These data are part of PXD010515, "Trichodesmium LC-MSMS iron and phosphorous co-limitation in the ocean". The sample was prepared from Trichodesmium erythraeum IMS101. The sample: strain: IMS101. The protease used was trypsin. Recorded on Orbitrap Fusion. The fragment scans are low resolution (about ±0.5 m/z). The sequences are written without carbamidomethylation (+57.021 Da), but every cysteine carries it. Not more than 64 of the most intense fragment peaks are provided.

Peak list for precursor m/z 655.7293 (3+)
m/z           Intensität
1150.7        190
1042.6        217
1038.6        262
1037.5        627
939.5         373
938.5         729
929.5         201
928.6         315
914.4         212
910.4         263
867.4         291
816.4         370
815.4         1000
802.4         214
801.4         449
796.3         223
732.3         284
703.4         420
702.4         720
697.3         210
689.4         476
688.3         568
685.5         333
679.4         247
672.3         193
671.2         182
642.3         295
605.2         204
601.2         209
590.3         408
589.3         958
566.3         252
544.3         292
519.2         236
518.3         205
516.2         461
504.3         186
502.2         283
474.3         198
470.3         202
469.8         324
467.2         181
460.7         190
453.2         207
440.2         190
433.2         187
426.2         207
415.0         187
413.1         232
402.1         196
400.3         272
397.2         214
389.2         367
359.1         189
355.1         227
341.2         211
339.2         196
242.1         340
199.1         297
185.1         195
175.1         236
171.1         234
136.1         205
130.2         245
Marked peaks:
| m/z | ion |
|---|---|
| 815.4 | y8 |
| 589.3 | y6 |
| 938.5 | b9 |
| 702.4 | y7 |
| 1037.5 | b10 |
| 703.4 | y7 M+1 |
| 590.3 | y6 M+1 |
| 939.5 | b9 M+1 |
| 816.4 | y8 M+1 |
| 389.2 | y4 |
| 242.1 | b2 |
| 469.8 | b9++ |
| 928.6 | y9 |
| 867.4 | b8 |
| 732.3 | b14++ |
| 502.2 | y5 |
| 1038.6 | b10 M+1 |
| 519.2 | b10++ |
| 697.3 | b6 |
| 929.5 | y9 M+1 |
| 1150.7 | b11 |
| 460.7 | b9-H2O++ |
Call: IQTEKPAVAVIILSLNGAK
How sure: 0.99
PTMs: none
Chemical formula: C89H157N23O26
Monoisotopic mass: 1964.1670 Da
Mass error: -0.5 ppm
Share of listed intensity explained: 47%
Bond coverage: 10 of 18
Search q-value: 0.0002
Organism: Trichodesmium erythraeum
Stretches of unproven order: I1-Q2, T3-P6, A7-V8, N16-K19